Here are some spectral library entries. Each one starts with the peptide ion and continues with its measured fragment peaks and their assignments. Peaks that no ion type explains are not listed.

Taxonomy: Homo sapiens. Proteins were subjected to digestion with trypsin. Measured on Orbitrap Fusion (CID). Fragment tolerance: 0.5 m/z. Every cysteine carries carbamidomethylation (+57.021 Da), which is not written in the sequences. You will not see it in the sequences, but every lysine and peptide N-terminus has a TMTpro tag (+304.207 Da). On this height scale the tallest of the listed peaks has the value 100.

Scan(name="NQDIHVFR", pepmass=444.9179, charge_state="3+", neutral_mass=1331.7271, x=[279.8,322.2,336.3,393.8,421.3,422.2,439.3,506.4,541.3,558.4,559.4,662.4,663.3,775.5], height=[39.11,11.38,76.86,5.04,28.08,6.19,100.00,10.24,9.38,28.71,9.70,50.29,13.39,13.17], assignment=["y(4)++","y(2)+","y(5)++","y(6)++","y(3)+","y(3)+ iso1","parent-H2O+++","b(6)++","y(4)-NH3+","y(4)+","y(4)+ iso1","b(3)+","b(3)+ iso1","b(4)+"])
Reliability: almost certain

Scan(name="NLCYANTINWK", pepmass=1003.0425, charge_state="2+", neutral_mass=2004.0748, x=[419.3,451.3,532.4,637.5,692.4,751.5,752.5,855.5,864.6,926.5,927.5,965.6,994.4,1040.6,1079.7,1123.5,1141.6,1150.7,1236.7,1254.7,1255.7,1313.7,1368.8,1369.7,1473.8,1554.8,1555.8,1586.9], height=[22.16,51.17,19.24,48.44,28.30,98.05,15.72,39.16,29.74,47.27,12.90,27.78,100.00,33.42,45.36,12.88,36.30,42.94,35.89,55.08,16.98,34.08,54.79,22.64,31.10,46.41,20.10,17.74], assignment=["b(1)+","y(1)+","b(2)+","y(2)+","b(3)+","y(3)+","y(3)+ iso1","b(4)+","y(4)+","b(5)+","b(5)+ iso1","y(5)+","parent-H2O++","b(6)+","y(6)+","b(7)-H2O+","b(7)+","y(7)+","b(8)-H2O+","b(8)+","b(8)+ iso1","y(8)+","b(9)+","b(9)+ iso1","y(9)+","b(10)+","b(10)+ iso1","y(10)+"])
Reliability: almost certain

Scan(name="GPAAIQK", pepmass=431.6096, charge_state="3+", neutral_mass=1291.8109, x=[290.2,301.3,346.8,357.8,382.3,421.9,425.7,451.3,452.3,530.4,562.4,563.4,579.4,580.4,601.4,602.4,714.5,715.4], height=[57.42,12.54,21.67,100.00,2.75,16.24,6.24,47.51,7.71,4.41,8.07,1.52,56.05,13.99,60.69,15.20,23.80,8.06], assignment=["y(2)++","b(4)++","y(3)++","b(5)++","y(4)++","b(6)++","parent-H2O+++","y(1)+","y(1)+ iso1","b(3)+","y(2)-NH3+","y(2)-NH3+ iso1","y(2)+","y(2)+ iso1","b(4)+","b(4)+ iso1","b(5)+","b(5)+ iso1"])
Reliability: almost certain